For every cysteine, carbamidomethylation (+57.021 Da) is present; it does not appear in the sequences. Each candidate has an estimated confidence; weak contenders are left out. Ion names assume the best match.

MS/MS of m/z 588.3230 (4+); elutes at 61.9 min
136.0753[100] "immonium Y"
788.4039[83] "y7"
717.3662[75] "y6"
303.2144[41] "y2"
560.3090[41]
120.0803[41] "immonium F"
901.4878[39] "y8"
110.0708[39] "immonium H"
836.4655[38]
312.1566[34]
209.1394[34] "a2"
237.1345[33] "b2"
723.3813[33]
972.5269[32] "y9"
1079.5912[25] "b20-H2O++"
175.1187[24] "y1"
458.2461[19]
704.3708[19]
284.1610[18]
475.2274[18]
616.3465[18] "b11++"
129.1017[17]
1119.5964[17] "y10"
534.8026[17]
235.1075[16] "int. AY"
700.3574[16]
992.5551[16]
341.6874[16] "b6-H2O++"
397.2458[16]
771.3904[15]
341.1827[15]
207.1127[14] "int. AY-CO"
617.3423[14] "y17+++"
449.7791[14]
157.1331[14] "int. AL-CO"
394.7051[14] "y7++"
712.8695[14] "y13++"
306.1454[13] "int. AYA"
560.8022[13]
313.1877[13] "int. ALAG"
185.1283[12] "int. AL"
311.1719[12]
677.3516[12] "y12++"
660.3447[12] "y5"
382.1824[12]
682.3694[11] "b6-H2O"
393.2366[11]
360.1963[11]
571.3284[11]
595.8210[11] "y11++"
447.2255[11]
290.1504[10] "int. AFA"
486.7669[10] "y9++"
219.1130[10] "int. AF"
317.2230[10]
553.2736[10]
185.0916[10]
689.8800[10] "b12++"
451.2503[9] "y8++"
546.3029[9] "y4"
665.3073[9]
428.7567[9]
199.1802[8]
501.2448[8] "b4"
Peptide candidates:
1. HVYTKALLAYAFALAGNQDKR [0.99]
Chemical formula: C108H168N30O29
Calculated mass: 2349.2593 Da
Explained intensity: 64%
Backbone bonds with an ion: 14 of 20
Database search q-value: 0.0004
Taxon: Zalophus californianus
Neutral mass: 2349.263 Da

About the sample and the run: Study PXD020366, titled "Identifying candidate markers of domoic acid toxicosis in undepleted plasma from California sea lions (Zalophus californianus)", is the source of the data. This sample is of Zalophus californianus origin. Plasma diluted, reduced (DTT), alkylated (chloroacetamide), LysC/trypsin digested, C18 spin-column cleanup; nanoLC C18 65 min gradient on Orbitrap Fusion Lumos, positive mode, data-dependent HCD, high-resolution MS1 and MS2, label-free MS1 quantification. Sample details: material: plasma, undepleted. For digestion, trypsin was used. Acquired on Orbitrap Fusion Lumos.